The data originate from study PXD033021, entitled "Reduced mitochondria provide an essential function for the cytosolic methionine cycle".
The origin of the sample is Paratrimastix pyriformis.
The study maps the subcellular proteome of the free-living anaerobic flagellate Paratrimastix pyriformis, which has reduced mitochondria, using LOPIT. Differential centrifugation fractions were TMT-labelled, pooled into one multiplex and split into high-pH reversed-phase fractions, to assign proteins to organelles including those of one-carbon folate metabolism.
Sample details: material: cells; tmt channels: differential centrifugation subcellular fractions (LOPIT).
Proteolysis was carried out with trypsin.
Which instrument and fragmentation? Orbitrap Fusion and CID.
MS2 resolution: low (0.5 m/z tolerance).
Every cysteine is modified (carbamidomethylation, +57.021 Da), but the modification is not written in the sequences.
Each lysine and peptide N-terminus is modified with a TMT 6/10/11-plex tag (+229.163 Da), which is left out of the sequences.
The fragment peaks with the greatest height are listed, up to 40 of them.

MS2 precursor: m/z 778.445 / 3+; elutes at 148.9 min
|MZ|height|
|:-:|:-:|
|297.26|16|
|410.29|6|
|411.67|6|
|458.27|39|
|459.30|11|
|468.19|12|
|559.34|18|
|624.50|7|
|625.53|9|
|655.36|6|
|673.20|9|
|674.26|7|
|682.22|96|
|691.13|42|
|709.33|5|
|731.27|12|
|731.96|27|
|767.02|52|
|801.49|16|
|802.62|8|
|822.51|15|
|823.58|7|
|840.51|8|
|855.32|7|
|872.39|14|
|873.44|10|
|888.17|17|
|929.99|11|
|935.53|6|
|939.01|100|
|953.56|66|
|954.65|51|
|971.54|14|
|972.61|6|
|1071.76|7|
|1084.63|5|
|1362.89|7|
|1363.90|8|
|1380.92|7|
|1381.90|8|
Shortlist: {"IAPIESIPAQIVAQNTPWR": "99%"}
Molecular formula: C104[13C]4H174N27[15N]O29
Matched intensity: 86%
Bonds covered: 9 of 18
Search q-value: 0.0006
Neutral mass: 2332.313 Da
Peptide ends: one end was not made by the enzyme
Peak annotations:
458.27 → y_3
459.30 → y_3 13C
559.34 → y_4
624.50 → b_4
625.53 → b_10²⁺
655.36 → y_5-H2O
673.20 → y_5 or b_11-H2O²⁺
682.22 → b_11²⁺
691.13 → y_12²⁺
731.27 → b_12²⁺
767.02 → b_13²⁺
801.49 → y_6
802.62 → y_6 13C
822.51 → b_6-H2O
823.58 → b_6-H2O 13C
840.51 → b_6
872.39 → y_7
873.44 → y_7 13C
888.17 → b_15²⁺
929.99 → b_16-H2O²⁺ or b_16-NH3²⁺
935.53 → b_7-H2O
939.01 → b_16²⁺
953.56 → b_7
954.65 → b_7 13C
971.54 → y_8
972.61 → y_8 13C
1084.63 → y_9
1362.89 → b_11
1380.92 → y_12